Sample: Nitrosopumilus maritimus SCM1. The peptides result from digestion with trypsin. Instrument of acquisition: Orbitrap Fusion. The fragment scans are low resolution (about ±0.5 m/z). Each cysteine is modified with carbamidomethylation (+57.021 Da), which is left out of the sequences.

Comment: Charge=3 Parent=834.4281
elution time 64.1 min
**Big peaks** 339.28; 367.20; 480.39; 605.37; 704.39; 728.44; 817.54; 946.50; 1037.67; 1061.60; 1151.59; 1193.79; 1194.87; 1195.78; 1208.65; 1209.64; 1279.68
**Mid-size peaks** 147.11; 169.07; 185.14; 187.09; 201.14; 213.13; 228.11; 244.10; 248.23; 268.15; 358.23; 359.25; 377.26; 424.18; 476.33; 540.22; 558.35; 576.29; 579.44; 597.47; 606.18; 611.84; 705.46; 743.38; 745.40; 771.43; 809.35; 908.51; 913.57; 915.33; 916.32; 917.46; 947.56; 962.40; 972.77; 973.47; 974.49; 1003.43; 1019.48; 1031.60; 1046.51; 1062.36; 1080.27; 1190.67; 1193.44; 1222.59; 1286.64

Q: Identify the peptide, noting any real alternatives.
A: GPLVIVDDVENAAFDELVEVETK - 99%

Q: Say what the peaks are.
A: 147.11 [y1]; 248.23 [y2]; 268.15 [b3]; 367.20 [b4]; 377.26 [y3]; 476.33 [y4]; 480.39 [b5]; 576.29 [b11(2+)]; 579.44 [b6]; 605.37 [y5]; 606.18 [y5 13C]; 611.84 [b12(2+)]; 704.39 [y6]; 705.46 [y6 13C]; 809.35 [b8]; 817.54 [y7]; 908.51 [b9]; 946.50 [y8]; 947.56 [y8 13C]; 962.40 [y17(2+)]; 1037.67 [b10]; 1061.60 [y9]; 1151.59 [b11]; 1190.67 [y10-H2O]; 1208.65 [y10]; 1209.64 [y10 13C]; 1222.59 [b12 or y22(2+)]; 1279.68 [y11]